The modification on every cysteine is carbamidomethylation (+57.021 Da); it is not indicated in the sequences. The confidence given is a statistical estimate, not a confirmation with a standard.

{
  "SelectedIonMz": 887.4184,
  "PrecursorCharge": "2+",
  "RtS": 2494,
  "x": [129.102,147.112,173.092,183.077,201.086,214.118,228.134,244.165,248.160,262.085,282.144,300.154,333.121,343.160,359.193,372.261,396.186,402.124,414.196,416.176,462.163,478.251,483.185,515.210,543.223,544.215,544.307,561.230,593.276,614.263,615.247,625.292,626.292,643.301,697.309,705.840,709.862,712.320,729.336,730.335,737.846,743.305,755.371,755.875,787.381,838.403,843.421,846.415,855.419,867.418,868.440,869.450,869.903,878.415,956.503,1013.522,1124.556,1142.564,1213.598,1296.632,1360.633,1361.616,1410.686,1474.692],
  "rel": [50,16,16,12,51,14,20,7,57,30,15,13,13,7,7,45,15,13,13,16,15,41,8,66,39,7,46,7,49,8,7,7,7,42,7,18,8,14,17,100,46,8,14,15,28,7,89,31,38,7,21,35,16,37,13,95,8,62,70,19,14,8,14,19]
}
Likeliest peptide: EAVNM[Oxidation]AEGIIHDTETK [confident]
Mods: oxidation on M5; Chemical formula: C73H120N20O29S; Error: -1.6 ppm; Intensity explained: 74%; Protein match: Stress-70 protein, mitochondrial (HSPA9, P38646); Protein positions: 580-595; Species: Homo sapiens; Order not shown by the fragments: E1-A2, T13-E14
Peaks accounted for:
730.335  y6
1013.522  y9
843.421  y7
1213.598  y11
1142.564  y10
248.160  y2
201.086  b2
129.102  y1-H2O
593.276  y5
737.846  y13^2+
478.251  y4
543.223  b5-H2O
855.419  precursor-CH4SO^2+
878.415  precursor-H2O^2+
262.085  internal-NM[Oxidation]
787.381  y14^2+
1474.692  y13
1296.632  y12-CH4SO
705.840  y13-CH4SO^2+
729.336  y13-NH3^2+
173.092  a2
147.112  y1
282.144  b3-H2O
396.186  b4-H2O
462.163  internal-NM[Oxidation]AE
214.118  internal-VN
1410.686  y13-CH4SO
712.320  y6-H2O
1360.633  y12
956.503  y8
414.196  b4
300.154  b3
333.121  internal-NM[Oxidation]A
183.077  b2-H2O
614.263  b6-H2O
743.305  b7-H2O
1124.556  y10-H2O
483.185  internal-HDTE
544.215  b5-NH3
867.418  b9-CH4SO
697.309  b7-CH4SO
561.230  b5
615.247  b6-NH3
359.193  y3-H2O

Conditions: Sample organism: Homo sapiens. Fragmentation used: HCD.